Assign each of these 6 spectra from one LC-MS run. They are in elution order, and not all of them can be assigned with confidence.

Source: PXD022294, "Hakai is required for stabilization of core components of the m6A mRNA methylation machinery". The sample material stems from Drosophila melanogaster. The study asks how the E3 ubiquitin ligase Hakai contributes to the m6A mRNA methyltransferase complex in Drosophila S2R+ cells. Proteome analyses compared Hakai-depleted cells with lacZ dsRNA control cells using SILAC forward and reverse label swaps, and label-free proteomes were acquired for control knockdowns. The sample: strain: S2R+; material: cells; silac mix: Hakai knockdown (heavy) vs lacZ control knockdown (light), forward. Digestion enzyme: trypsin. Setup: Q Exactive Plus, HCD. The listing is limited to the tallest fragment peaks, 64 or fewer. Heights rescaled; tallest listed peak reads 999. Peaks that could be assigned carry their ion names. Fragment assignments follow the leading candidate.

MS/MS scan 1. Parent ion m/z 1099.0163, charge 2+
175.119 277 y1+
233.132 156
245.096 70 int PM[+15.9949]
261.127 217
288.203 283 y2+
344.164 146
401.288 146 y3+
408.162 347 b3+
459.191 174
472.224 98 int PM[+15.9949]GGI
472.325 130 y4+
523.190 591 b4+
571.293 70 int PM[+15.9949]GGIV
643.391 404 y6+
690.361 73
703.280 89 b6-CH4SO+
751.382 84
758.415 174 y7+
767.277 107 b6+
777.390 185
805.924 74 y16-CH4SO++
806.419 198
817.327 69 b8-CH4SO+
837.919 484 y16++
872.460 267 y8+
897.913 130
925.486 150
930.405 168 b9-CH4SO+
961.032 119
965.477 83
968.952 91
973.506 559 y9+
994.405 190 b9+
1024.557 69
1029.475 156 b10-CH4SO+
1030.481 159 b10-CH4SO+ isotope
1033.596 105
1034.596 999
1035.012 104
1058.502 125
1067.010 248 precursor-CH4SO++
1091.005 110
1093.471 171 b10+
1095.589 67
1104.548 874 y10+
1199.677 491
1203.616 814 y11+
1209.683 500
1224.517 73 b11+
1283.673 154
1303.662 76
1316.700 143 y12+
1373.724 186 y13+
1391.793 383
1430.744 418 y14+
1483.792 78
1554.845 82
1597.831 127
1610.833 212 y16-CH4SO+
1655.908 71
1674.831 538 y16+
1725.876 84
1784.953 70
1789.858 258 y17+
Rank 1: MLM[+31.9898]DPM[+15.9949]GGIVMTNDGNAILR (confidence 70%) / M[+31.9898]LMDPM[+15.9949]GGIVMTNDGNAILR (confidence 15%)
The site of the modification is ambiguous.

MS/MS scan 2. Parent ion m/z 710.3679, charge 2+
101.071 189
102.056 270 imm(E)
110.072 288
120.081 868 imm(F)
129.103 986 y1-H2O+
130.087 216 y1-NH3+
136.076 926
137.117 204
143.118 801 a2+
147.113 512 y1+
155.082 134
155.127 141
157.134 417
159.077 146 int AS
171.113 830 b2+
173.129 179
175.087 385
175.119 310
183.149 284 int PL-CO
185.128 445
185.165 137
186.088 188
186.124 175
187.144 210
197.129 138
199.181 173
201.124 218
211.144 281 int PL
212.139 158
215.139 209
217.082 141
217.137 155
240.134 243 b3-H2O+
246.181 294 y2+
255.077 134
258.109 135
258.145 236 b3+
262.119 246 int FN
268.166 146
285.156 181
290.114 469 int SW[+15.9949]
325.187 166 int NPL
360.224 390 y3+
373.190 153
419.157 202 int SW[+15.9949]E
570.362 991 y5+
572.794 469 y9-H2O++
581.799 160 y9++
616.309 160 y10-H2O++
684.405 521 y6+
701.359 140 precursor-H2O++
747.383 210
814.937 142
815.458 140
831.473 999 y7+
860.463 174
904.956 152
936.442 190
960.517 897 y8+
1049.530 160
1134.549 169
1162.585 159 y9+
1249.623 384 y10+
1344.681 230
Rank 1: VASW[+15.9949]EFNPLNVK (confidence 90%)
Share of listed intensity explained: 61% | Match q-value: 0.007

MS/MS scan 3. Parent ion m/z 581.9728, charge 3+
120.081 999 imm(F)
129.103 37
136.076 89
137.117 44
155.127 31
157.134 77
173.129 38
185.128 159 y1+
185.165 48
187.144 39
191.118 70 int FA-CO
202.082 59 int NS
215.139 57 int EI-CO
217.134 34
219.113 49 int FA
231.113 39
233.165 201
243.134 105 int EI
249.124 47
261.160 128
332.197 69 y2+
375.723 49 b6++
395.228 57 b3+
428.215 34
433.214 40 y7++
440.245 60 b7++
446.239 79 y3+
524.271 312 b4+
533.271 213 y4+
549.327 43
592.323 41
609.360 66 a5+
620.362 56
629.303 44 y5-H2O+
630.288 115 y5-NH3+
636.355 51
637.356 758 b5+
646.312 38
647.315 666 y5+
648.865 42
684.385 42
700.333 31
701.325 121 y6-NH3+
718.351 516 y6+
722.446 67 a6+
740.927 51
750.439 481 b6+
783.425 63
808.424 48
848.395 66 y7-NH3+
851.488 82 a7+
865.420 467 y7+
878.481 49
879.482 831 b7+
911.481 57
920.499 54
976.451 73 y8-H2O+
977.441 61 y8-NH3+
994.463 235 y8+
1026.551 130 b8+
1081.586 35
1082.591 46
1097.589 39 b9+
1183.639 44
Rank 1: R[+10.0083]LDEILEFANSNFR[+10.0083] (confidence 99%)
Share of listed intensity explained: 81% | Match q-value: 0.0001

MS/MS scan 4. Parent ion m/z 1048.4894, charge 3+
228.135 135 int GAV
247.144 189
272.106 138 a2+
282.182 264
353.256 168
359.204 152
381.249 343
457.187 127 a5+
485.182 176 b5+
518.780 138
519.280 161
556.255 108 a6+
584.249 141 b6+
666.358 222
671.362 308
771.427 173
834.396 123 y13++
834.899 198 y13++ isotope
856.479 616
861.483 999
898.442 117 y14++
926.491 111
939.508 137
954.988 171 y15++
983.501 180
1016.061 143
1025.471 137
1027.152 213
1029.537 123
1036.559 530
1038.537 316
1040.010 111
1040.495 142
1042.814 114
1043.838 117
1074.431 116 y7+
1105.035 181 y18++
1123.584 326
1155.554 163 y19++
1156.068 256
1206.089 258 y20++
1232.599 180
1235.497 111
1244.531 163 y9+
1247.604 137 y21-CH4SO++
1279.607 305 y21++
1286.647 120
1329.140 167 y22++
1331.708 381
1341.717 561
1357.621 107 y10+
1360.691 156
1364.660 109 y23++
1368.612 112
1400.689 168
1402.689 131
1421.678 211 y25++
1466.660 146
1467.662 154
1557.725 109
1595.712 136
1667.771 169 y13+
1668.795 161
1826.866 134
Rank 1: AC[+125.0477]GGAVM[+15.9949]TTANDIKPNVLGLC[+125.0477]EHFEER as its M+2 isotope (confidence 99%)
Share of listed intensity explained: 27% | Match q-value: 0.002

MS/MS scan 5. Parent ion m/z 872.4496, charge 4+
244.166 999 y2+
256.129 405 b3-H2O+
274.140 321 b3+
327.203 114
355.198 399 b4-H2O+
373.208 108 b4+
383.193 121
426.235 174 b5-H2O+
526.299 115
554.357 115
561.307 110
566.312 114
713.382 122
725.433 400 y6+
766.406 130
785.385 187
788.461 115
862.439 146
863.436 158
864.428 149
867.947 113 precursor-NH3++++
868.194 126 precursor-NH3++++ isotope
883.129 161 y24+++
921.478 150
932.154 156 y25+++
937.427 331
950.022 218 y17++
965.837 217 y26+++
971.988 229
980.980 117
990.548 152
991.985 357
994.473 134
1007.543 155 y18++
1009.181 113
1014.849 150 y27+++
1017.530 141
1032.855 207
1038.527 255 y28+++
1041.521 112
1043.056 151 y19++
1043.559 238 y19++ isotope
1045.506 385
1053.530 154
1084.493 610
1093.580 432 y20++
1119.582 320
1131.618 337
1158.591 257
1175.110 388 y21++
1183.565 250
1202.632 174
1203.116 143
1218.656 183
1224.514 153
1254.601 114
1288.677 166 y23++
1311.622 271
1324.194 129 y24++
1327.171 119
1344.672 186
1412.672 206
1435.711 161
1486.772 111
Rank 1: TATVAM[+15.9949]TFANLYTADGQNHGLHGFLIPIRDPK as its M+1 isotope (confidence 90%)
Share of listed intensity explained: 43% | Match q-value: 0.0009

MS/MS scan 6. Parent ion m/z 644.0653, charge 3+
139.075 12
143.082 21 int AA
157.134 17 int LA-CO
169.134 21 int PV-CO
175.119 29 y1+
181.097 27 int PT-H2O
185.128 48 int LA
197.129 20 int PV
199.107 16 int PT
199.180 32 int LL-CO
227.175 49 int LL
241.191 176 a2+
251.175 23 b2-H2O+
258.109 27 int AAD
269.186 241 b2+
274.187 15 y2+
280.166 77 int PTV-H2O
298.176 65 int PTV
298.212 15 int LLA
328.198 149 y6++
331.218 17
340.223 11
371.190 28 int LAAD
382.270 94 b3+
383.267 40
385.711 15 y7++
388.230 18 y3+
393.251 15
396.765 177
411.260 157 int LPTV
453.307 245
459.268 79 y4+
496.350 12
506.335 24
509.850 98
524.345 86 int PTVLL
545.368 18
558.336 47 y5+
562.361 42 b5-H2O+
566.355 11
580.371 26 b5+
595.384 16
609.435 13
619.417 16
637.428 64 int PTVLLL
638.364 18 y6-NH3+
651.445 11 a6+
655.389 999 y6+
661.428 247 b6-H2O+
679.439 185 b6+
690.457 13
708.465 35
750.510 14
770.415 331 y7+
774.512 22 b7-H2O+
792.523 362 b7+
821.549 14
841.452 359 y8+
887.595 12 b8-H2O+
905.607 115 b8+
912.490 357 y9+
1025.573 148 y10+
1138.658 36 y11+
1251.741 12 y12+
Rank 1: [+42.0106]-LLLPTVLLLAADPVANVR (confidence 55%)